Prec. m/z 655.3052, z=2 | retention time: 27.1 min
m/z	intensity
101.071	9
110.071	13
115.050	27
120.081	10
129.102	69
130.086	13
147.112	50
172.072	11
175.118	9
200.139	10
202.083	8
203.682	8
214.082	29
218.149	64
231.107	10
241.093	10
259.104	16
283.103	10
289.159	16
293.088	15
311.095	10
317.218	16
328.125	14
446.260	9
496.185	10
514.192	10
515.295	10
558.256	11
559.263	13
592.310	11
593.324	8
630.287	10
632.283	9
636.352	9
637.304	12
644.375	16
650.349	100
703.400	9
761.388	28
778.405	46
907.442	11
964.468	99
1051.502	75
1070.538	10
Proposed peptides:
* GGGSSGEQGFEVAK (99%)
Calculated monoisotopic mass: 1308.5946 Da | Bonds covered: 12 of 13 | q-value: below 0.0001 | Precursor neutral mass: 1308.596 Da
Fragment matches: 101.071 [Q immonium] | 115.050 [b2] | 120.081 [F immonium] | 129.102 [y1-H2O] | 130.086 [y1-NH3] | 147.112 [y1] | 172.072 [b3] | 200.139 [y2-H2O] | 202.083 [GGS internal] | 218.149 [y2] | 231.107 [a4] | 241.093 [b4-H2O] | 259.104 [b4] | 317.218 [y3] | 328.125 [b5-H2O] | 446.260 [y4] | 514.192 [b7-H2O] | 593.324 [y5] | 650.349 [y6] | 761.388 [y7-NH3] | 778.405 [y7] | 907.442 [y8] | 964.468 [y9] | 1051.502 [y10]

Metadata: The material is from Nasonia vitripennis. Protein cleavage by trypsin. Run on Q Exactive HF.